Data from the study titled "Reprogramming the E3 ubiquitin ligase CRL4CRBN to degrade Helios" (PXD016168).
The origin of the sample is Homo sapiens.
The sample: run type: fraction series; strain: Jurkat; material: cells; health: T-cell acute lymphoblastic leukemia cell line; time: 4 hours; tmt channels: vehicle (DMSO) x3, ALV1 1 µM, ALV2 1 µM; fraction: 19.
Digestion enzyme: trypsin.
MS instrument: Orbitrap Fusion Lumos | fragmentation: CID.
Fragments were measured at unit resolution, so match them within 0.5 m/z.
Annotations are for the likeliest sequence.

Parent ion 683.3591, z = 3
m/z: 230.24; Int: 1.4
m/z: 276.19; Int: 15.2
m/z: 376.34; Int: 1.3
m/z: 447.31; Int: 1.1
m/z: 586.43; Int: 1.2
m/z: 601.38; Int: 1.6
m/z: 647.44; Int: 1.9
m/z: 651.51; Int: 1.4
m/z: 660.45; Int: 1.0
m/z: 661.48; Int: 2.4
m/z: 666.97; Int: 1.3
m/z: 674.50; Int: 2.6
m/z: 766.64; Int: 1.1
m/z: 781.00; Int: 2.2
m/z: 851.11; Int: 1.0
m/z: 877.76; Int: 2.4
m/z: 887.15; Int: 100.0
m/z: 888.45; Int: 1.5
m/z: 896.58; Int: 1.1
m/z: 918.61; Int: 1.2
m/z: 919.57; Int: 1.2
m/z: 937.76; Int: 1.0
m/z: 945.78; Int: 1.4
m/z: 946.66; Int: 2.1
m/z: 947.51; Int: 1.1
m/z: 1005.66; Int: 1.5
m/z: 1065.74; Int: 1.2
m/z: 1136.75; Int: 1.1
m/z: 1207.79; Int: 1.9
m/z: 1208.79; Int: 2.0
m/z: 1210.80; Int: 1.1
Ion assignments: 887.15 b13++, 276.19 y2, 877.76 b5, 781.00 b11++
Ranking: {"(tmt)-IEEFEQLQASRPDTR": "highly likely, 90%"}
Mods: a TMT 6/10/11-plex tag on the N-terminus | Elemental formula: C85[13C]4H143N24[15N]O30 | Monoisotopic mass: 2047.0537 Da | Precursor error: +0.9 ppm | Matched intensity: 75% | Cleavages seen: 3 of 14 | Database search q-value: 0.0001 | Taxon: Homo sapiens | Precursor neutral mass: 2047.055 Da